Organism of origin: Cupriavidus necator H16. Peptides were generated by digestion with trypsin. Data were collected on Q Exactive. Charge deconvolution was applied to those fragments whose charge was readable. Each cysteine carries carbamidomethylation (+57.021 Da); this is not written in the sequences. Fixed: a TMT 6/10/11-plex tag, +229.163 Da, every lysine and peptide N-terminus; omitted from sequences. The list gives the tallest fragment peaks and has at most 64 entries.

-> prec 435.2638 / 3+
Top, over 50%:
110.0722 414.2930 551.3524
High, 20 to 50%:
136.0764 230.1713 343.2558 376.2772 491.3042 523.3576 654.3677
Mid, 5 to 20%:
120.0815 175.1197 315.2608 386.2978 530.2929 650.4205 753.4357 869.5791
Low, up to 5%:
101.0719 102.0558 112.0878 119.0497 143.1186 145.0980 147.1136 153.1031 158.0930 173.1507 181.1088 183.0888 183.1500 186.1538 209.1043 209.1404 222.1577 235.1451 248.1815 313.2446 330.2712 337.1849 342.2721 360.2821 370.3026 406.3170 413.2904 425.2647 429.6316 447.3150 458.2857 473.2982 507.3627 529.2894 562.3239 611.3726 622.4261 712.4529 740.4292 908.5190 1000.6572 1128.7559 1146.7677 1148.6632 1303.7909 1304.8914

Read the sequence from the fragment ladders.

The precursor at m/z 435.2638, charge 3+, has a neutral mass of 1302.770 Da.

y series, C-terminal residue first, counted from water plus a proton (19.018):
y1 376.2772: +357.2594 = K(+229.16)
y2 491.3042: +115.0270 = D
y3 654.3677: +163.0635 = Y
y4 753.4357: +99.0680 = V
Subtract the last y ion from the whole peptide (MH+): 550.34 = a stretch that the mass alone does not identify

b ladder (N-terminus first), start = proton (1.007):
b1 343.2558: +342.2485 = L/I with the terminal +229.16
b2 414.2930: +71.0372 = A
b3 551.3524: +137.0594 = H
b4 650.4205: +99.0681 = V
Last b ion to whole peptide (MH+, less water): 635.35 = a stretch that the mass alone does not identify

Sequence matched: IAHVYDK (theoretical mass 1302.770 Da). The steps do not tell L from I, so the letters chosen there are not shown by the ladders.

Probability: 99%
Explained peaks:
- imm. H, 110.0722
- imm. Y, 136.0764
- internal AH-CO, 181.1088
- internal AH, 209.1043
- whole tag, 230.1713
- a1, 315.2608
- b1, 343.2558
- y1, 376.2772
- a2, 386.2978
- b2, 414.2930
- y2-H2O, 473.2982
- y2, 491.3042
- a3, 523.3576
- b3, 551.3524
- a4, 622.4261
- b4, 650.4205
- y3, 654.3677
- y4, 753.4357